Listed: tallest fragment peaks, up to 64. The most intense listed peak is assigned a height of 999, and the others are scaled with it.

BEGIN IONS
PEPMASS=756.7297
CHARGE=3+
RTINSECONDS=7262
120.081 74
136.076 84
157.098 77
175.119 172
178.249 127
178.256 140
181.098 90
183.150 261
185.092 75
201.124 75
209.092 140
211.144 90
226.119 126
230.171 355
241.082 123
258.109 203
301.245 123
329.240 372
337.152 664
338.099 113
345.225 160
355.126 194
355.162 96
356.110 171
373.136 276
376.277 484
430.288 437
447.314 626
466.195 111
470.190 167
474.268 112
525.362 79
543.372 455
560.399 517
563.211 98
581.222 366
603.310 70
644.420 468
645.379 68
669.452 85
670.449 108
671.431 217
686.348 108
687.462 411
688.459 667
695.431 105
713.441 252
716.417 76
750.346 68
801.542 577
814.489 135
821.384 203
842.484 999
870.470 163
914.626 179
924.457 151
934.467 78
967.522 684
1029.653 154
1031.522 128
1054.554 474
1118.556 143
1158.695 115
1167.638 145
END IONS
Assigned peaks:
- y1, 175.119
- y3, 345.225
- y4, 474.268
- y5, 603.310
- y6, 750.346
- y7, 821.384
- y8, 934.467
- y9, 1031.522
- y10, 1118.556
- b1, 329.240
- b2, 430.288
- b3, 543.372
- b4, 644.420
- b6, 924.457
- y6-CH4SO, 686.348
- y8-CH4SO, 870.470
- y9-CH4SO, 967.522
- y10-CH4SO, 1054.554
- y11-CH4SO, 1167.638
- b3-H2O, 525.362
- a1, 301.245
- cleaved tag, 230.171
Putative IDs: {"[+229.1629]-VTITC[+47.9847]EIISPIAM[+15.9949]EEGLR": 0.90}
Mods: a TMT 6/10/11-plex tag on the N-terminus, trioxidation on C5 and oxidation on M13
Molecular formula: C93[13C]4H167N22[15N]O34S2
Precursor mass error: +3.6 ppm
Bond coverage: 14 of 17
Observed mass: 2267.167 Da

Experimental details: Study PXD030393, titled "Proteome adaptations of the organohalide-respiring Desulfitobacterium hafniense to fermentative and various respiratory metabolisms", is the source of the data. Origin (species): Desulfitobacterium hafniense DCB-2. Conditions of this sample: strain: DCB-2; material: cells; extract: OFF-Gel peptide fraction; fraction: 01. Digested with trypsin. Fragmentation: HCD; instrument: Orbitrap Fusion Lumos.